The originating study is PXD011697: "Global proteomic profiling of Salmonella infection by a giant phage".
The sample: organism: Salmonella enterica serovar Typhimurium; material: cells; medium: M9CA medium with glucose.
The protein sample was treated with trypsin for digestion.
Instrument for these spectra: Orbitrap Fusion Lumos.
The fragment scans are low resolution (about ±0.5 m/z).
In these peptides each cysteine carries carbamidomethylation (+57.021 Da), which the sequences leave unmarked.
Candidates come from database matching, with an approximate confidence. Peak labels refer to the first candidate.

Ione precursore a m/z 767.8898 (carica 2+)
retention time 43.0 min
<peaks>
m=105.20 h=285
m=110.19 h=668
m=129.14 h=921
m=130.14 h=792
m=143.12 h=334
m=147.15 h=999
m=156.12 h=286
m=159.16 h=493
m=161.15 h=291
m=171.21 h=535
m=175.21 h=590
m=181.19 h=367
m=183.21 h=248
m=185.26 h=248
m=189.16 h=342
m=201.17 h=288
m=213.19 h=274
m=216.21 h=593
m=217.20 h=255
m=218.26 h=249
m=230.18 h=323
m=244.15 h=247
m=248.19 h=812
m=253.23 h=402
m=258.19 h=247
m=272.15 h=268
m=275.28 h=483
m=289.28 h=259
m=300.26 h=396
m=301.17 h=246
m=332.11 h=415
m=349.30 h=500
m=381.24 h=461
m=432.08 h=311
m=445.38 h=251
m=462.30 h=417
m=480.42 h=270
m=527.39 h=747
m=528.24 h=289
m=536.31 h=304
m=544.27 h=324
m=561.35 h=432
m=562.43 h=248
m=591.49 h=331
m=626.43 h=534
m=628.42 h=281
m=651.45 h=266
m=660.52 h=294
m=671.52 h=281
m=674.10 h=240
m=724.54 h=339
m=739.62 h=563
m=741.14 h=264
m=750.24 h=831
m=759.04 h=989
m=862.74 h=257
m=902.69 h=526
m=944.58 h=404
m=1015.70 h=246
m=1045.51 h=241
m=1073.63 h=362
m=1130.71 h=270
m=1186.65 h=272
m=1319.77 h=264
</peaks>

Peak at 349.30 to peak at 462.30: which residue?
For a gap of 113.00, the match is leucine or isoleucine (L/I), with residue mass 113.08.

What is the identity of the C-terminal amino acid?
Lysine (K)

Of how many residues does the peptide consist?
13 residues in total.

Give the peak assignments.
y(1)-H2O (129.14); y(1) (147.15); b(2) (216.21); y(2) (248.19); a(3) (275.28); y(3) (349.30); b(4) or y(7)++ (432.08); y(4)-NH3 (445.38); y(4) (462.30); y(5) (591.49); y(11)-H2O++ (651.45); y(11)++ (660.52); y(12)++ (724.54); prec-H2O++ (759.04); b(8) (944.58); a(9) (1045.51); b(9) (1073.63); b(10) (1186.65); y(11) (1319.77)

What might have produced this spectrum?
SQSEQIRDELTTK (0.98)

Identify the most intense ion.
The ion y(1) gives the peak at m/z 147.15; it corresponds to the last residue (K), charge 1+.

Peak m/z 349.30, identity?
At m/z 349.30 the ion is y(3), which denotes the last 3 residues (TTK), charge 1+.